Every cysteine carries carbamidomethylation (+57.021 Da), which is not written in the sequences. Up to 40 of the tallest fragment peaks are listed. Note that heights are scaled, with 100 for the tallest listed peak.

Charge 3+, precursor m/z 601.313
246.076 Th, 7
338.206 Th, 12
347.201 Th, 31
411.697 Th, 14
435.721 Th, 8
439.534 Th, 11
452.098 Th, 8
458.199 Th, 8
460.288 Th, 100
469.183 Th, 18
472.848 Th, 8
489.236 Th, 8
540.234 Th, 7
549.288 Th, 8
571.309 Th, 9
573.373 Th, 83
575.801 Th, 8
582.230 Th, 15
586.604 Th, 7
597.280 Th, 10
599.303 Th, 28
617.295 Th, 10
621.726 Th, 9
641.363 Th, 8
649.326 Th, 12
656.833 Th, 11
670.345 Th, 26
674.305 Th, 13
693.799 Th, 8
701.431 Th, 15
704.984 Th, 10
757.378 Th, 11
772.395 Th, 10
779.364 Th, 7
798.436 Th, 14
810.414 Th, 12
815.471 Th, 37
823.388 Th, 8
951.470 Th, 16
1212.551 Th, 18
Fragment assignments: y3 +TAR 347.20; y4 +L 460.29; y5 +I 573.37; y6 +Q 701.43; y7 +N 815.47; b5 599.30; b6 +A 670.35; b7 +S 757.38; y7-NH3 798.44; y14-NH3 2+ 772.40; b11-NH3 1212.55; a5 571.31
Possible identities:
1. LQDELASTENQILTAR | 99%
Modifications: none; Chemical formula: C75H128N22O29; Monoisotopic mass: 1800.9218 Da; Bonds covered: 8 of 15; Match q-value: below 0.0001

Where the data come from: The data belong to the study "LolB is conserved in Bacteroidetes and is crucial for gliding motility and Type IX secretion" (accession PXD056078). Biological source: Flavobacterium johnsoniae. The enzyme used for digestion was trypsin. The instrument in this experiment was timsTOF Pro.